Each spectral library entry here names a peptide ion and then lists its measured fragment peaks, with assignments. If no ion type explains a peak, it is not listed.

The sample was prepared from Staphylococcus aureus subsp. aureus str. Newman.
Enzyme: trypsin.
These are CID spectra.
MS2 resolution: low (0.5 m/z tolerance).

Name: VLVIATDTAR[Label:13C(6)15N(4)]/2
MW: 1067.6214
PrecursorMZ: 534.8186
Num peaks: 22
185.12 195 y1
213.11 360 b2
312.22 380 b3
397.28 211 a4
419.70 101 y8-H2O++
425.28 250 b4
428.70 236 y8++
472.31 160 y4
485.32 42 y9++
496.36 240 b5
525.67 596 p-H2O++
573.36 600 y5
579.43 57 b6-H2O
597.53 50 b6
626.50 58 y6-H2O
644.41 955 y6
712.53 36 b7
739.44 82 y7-H2O
757.50 999 y7
813.54 35 b8
838.59 66 y8-H2O
856.58 919 y8
Conf.: near certain, 99%

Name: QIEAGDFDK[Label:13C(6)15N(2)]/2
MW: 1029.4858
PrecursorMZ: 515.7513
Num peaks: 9
225.12 20 b2-NH3
354.20 49 b3-NH3
417.29 35 y3
425.25 43 b4-NH3
506.79 999 p-H2O++
532.46 24 y4
589.37 136 y5
660.45 92 y6
789.50 61 y7
Conf.: near certain, 99%

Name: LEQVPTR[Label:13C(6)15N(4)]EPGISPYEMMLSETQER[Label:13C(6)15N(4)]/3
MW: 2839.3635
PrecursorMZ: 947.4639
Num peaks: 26
543.33 129 y4
659.25 139 b12++
672.40 192 y5
741.35 103 y6-H2O
759.41 582 y6
762.40 187 y12++
805.96 178 y13++
854.04 289 b15++
872.55 345 y7
919.39 300 b16++
963.63 110 b8
985.00 202 b17++
1003.63 299 y8
1041.75 500 b18++
1084.99 349 b19++
1134.38 340 y9
1149.74 222 b20++
1186.04 999 y20++
1200.13 126 b21++
1230.69 425 b11
1235.69 135 y21++
1263.60 142 y10
1264.35 190 b22++
1299.78 118 y22++ or b12-H2O
1317.81 204 b12
1523.86 103 y12
Conf.: near certain, 99%

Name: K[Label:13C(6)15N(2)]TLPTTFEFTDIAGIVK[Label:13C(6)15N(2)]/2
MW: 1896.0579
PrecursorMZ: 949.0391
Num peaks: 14
351.21 150 b3
608.42 182 y6
824.62 121 y8
830.50 292 y15++
971.68 158 y9
1100.73 222 y10
1247.75 396 y11
1289.75 222 b11
1348.87 133 y12
1449.95 118 y13
1530.94 142 b14
1546.93 999 y14
1547.97 207 y14 isotope
1644.04 119 b15
Conf.: very likely, 95%
Lower-ranked matches: K[Label:13C(6)15N(2)]TIPTTFEFTDIAGIVK[Label:13C(6)15N(2)] [long shot, 5%]

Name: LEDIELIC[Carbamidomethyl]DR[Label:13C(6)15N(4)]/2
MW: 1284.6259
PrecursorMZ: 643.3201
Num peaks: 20
243.11 130 b2
300.16 64 y2
358.15 356 b3
443.27 232 a4
460.21 733 y3
471.14 235 b4
572.34 102 a5
573.27 811 y4
582.30 140 b5-H2O
586.78 475 y9++
600.28 326 b5
634.15 413 p-H2O++
686.39 667 y5
695.47 99 b6-H2O
713.38 508 b6
815.45 999 y6
826.51 292 b7
928.65 200 y7
986.64 80 b8
1043.56 811 y8
Conf.: near certain, 99%